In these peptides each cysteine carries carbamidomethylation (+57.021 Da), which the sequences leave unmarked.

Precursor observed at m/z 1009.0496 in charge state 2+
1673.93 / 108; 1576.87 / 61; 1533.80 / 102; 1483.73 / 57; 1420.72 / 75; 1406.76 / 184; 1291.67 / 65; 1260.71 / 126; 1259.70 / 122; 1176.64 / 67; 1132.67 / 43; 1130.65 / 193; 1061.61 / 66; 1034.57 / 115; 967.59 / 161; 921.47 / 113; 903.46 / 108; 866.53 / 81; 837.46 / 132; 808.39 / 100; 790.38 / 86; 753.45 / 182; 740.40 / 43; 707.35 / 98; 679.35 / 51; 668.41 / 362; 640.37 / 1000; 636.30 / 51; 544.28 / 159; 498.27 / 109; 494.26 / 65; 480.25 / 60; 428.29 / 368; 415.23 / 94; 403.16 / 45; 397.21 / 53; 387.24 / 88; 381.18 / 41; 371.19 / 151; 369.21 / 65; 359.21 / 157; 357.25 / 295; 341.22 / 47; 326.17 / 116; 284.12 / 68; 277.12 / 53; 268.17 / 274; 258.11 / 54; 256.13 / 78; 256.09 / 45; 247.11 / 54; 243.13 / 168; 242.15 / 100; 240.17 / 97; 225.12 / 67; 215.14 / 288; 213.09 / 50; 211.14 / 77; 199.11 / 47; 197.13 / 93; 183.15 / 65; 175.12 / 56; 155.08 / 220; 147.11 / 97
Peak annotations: {"147.11": "y(1)", "155.08": "int. PG", "183.15": "int. IP-CO", "199.11": "int. TP", "211.14": "int. IP", "213.09": "int. PD", "215.14": "a(2)", "225.12": "b(2)-H2O", "243.13": "b(2)", "256.13": "int. TPG", "268.17": "int. PGL", "277.12": "int. FE", "284.12": "int. PDA", "326.17": "b(3)-H2O", "357.25": "y(3)", "369.21": "int. ITPG", "397.21": "int. IPDA", "415.23": "int. PGLF", "428.29": "y(4)", "480.25": "b(5)-H2O", "494.26": "int. PDAPI", "544.28": "int. PGLFE", "640.37": "y(6)", "740.40": "b(7)-H2O", "753.45": "y(7)", "837.46": "y(15)(2+)", "866.53": "y(8)", "967.59": "y(9)", "1130.65": "y(10)", "1259.70": "y(11)", "1260.71": "y(11) M+1", "1406.76": "y(12)", "1576.87": "y(14)", "1673.93": "y(15)"}
Interpretation: EITPGLFEYTLIPDAPIK
Assignment confidence: firm, 99%
Modifications: none | Formula: C96H149N19O28 | Error: +1.3 ppm | Explained intensity: 66% | Bond coverage: 13 of 17 | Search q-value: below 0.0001 | Order taken from the database: E1-I2, G5-L6, P13-D14, P16-I17
Looks chimeric with: IQEILEDDFFVPVIPSR (2+, m/z 1009.04): y(1) 175.12, b(2) 242.15, y(3) 359.21, b(3) 371.19, y(6) 668.41, y(9) 1061.61, y(10) 1176.64, y(11) 1291.67, y(12) 1420.72, y(13) 1533.80

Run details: Digested with trypsin. The fragmentation method was HCD.